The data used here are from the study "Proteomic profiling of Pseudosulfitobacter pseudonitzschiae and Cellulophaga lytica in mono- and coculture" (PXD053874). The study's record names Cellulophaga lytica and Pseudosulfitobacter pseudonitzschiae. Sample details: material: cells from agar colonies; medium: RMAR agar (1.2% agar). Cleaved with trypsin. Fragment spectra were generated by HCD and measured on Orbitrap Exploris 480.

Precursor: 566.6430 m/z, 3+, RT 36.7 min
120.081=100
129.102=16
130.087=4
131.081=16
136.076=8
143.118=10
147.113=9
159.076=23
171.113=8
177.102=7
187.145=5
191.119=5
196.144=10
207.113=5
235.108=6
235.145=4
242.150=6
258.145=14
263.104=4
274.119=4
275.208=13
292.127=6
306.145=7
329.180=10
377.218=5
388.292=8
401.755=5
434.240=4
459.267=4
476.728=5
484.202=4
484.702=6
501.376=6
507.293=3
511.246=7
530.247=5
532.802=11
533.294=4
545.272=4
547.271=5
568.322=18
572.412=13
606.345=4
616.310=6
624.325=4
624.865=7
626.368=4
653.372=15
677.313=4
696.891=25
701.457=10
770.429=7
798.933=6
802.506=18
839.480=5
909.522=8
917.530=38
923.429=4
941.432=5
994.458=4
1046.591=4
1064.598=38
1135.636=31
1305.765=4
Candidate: TGFSGLAFDTEALIKK - 0.99
Modified residues: none
Chemical formula: C78H124N18O24
Error: +2.1 ppm
Bonds covered: 15 of 15
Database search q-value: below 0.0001
Order not shown by the fragments: none
Fragment annotation:
imm F: 120.081
y1-H2O: 129.102
y1-NH3: 130.087
a2: 131.081
int GL-CO: 143.118
y1: 147.113
b2: 159.076
int GL: 171.113
int FS-CO: 207.113
int FS: 235.108
int GLA: 242.150
int SGL: 258.145
int FD: 263.104
int GFS-H2O: 274.119
y2: 275.208
int GFS: 292.127
b3: 306.145
int SGLA: 329.180
y3: 388.292
y7^2+: 401.755
y8^2+: 459.267
y4: 501.376
y9^2+: 532.802
b6-H2O: 545.272
y10^2+: 568.322
y5: 572.412
b7-H2O: 616.310
y11^2+: 624.865
y12^2+: 653.372
y13^2+: 696.891
y6: 701.457
y14^2+: 770.429
y15^2+: 798.933
y7: 802.506
y8: 917.530
y9-H2O: 1046.591
y9: 1064.598
y10: 1135.636